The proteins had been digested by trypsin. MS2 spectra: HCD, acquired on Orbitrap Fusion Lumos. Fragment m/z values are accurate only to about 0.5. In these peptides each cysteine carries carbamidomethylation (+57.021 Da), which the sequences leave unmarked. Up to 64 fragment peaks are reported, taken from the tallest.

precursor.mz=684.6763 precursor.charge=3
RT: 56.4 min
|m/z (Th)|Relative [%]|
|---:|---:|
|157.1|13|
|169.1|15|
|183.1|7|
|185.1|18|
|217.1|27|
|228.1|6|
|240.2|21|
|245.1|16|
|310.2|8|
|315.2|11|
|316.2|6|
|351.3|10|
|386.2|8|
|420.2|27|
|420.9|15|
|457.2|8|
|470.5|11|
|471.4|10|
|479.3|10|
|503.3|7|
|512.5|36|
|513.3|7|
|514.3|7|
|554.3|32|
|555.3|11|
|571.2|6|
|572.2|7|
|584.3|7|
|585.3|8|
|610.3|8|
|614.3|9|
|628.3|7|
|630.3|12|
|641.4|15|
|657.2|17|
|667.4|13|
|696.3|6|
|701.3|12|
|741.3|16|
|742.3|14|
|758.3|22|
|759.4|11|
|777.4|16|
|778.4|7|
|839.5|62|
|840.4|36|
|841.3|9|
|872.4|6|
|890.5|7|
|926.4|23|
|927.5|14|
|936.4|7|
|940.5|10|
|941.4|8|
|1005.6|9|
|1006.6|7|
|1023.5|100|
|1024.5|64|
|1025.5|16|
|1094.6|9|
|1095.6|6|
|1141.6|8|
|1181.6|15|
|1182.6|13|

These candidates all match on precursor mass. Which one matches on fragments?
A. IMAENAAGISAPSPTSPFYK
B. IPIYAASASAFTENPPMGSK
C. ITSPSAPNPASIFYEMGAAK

The answer is IMAENAAGISAPSPTSPFYK, option A. How many b and y ions does each candidate match? 17 for A, 1 for B and 2 for C.

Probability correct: 0.99
Explained peaks:
a2 217.1
b2 245.1
y2 310.2
y7(2+) 420.2
y3 457.2
y9(2+) 512.5
y4 554.3
y4 M+1 555.3
b6 630.3
y5 641.4
y13-18(2+) 667.4
b7 701.3
y6 742.3
b8 758.3
b8 M+1 759.4
y7 839.5
y7 M+1 840.4
b18(2+) 872.4
y8 926.4
y8 M+1 927.5
b10-18 940.5
y9-18 1005.6
y9 1023.5
y9 M+1 1024.5
y10 1094.6
y10 M+1 1095.6
y11 1181.6
y11 M+1 1182.6